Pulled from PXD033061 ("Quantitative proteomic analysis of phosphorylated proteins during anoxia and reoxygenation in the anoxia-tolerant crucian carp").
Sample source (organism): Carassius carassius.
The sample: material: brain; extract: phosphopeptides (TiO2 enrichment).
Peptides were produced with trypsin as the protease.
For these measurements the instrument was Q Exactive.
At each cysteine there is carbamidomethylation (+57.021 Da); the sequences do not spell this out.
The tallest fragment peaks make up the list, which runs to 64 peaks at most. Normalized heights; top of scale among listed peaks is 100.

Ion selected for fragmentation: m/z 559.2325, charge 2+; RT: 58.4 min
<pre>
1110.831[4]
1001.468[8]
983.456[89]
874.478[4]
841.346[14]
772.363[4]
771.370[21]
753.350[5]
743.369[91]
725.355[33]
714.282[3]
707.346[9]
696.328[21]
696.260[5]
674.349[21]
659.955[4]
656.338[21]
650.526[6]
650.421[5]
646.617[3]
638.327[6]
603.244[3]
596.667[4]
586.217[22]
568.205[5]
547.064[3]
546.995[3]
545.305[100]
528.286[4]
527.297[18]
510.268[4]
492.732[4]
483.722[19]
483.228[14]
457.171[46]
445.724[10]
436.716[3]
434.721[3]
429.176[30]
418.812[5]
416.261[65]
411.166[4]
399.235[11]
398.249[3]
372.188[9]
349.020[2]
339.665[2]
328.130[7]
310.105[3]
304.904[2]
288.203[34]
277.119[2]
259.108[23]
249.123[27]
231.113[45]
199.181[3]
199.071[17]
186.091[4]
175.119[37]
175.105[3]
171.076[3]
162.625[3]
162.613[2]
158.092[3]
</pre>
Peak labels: 175.119 [y1] | 288.203 [y2] | 416.261 [y3] | 545.305 [y4] | 674.349 [y5] | 841.346 [y6] | 277.119 [b2] | 158.092 [y1-NH3] | 398.249 [y3-H2O] | 399.235 [y3-NH3] | 527.297 [y4-H2O] | 656.338 [y5-H2O] | 743.369 [y6-H3PO4] | 372.188 [y6-H3PO4++] | 445.724 [y7-H3PO4++] | 259.108 [b2-H2O] | 249.123 [a2]
ID: EFS(ph)EEQLR [99%]
Modifications: phosphorylation on S3
Elemental formula: C44H69N12O20P
Mass error: +1.4 ppm
Share of listed intensity explained: 49%
Residues whose order the peaks leave open: E1-F2